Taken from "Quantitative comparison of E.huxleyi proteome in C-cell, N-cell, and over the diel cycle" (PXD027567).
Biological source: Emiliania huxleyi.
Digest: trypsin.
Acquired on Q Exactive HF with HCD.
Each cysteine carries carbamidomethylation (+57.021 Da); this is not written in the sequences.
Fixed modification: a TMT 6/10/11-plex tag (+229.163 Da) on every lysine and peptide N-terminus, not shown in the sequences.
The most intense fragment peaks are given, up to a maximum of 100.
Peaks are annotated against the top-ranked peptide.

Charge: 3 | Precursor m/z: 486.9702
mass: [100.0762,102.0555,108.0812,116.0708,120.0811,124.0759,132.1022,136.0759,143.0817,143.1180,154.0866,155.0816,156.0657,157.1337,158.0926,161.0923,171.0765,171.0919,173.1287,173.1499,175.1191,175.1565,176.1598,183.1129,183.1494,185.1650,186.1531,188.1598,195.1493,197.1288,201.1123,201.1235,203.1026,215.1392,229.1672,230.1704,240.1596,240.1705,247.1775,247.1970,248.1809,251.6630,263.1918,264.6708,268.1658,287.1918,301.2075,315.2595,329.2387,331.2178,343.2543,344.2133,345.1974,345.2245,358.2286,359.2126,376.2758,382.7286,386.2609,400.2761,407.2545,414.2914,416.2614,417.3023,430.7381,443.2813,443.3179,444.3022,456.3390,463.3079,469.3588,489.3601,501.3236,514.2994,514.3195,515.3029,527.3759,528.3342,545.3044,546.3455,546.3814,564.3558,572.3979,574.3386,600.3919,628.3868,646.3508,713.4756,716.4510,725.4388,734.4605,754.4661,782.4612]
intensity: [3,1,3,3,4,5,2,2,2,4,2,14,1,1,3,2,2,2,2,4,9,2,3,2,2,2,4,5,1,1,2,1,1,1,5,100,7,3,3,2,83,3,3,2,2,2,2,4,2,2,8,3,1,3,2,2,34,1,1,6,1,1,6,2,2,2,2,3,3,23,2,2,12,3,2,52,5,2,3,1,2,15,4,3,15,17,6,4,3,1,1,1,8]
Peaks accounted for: 230.1704 [whole tag]; 515.3029 [b3]; 376.2758 [y1]; 463.3079 [y2]; 628.3868 [b4]; 564.3558 [y3]; 600.3919 [a4]; 782.4612 [b6]; 343.2543 [b1]; 416.2614 [y6(2+)]; 400.2761 [b2]; 315.2595 [a1]; 716.4510 [y5-H2O]; 268.1658 [int(LPG)]; 546.3455 [y3-H2O]; 754.4661 [a6]; 725.4388 [b5]; 734.4605 [y5]; 407.2545 [y6-H2O(2+)]
Best match: LGDLPGLTSK 0.99
Precursor error: +1.9 ppm; Intensity explained: 51%; Cleavages seen: 9 of 9; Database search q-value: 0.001; Source protein: Small ribosomal subunit protein uS4c (rps4, Q4G3A4); Residues: 15-24; Observed mass: 1457.889 Da; Stretches of unproven order: none